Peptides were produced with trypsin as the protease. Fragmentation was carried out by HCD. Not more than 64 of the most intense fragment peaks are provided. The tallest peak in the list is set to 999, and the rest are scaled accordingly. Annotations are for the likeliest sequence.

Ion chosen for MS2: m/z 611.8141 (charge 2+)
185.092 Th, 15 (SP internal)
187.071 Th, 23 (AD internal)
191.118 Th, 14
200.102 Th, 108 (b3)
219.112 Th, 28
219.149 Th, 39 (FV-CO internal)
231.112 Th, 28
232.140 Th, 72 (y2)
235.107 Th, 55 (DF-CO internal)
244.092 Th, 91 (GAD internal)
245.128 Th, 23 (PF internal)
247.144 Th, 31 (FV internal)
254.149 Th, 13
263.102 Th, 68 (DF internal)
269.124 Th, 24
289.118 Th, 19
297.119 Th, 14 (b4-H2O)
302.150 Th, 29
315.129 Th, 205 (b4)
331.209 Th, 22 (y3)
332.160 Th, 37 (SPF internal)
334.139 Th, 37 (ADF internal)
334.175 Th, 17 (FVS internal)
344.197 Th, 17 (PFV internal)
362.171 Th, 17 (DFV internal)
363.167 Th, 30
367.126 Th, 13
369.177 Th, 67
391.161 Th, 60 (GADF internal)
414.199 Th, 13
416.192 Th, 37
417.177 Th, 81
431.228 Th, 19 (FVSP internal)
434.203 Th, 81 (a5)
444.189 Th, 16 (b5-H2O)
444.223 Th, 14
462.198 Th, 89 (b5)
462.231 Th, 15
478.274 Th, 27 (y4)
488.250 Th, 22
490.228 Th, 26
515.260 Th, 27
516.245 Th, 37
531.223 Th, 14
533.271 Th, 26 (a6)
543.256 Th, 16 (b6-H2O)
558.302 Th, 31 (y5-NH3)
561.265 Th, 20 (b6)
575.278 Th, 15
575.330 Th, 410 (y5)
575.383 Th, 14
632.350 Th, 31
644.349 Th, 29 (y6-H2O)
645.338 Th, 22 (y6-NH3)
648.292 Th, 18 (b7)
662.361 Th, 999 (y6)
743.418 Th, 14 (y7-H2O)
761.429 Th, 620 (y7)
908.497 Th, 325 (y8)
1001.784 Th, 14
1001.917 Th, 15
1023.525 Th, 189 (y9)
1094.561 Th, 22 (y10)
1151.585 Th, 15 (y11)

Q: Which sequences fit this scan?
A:
#1 AGADFVSPFVGR - 0.99

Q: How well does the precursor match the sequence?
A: Theoretical m/z 611.8144; mass error -0.5 ppm.

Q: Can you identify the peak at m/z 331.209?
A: The peak at m/z 331.209 is the ion y3, which here means the last 3 residues (VGR), charge 1+.

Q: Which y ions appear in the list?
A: y2, y3, y4, y5, y6, y7, y8, y9, y10 and y11.

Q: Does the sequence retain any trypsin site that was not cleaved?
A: No missed sites.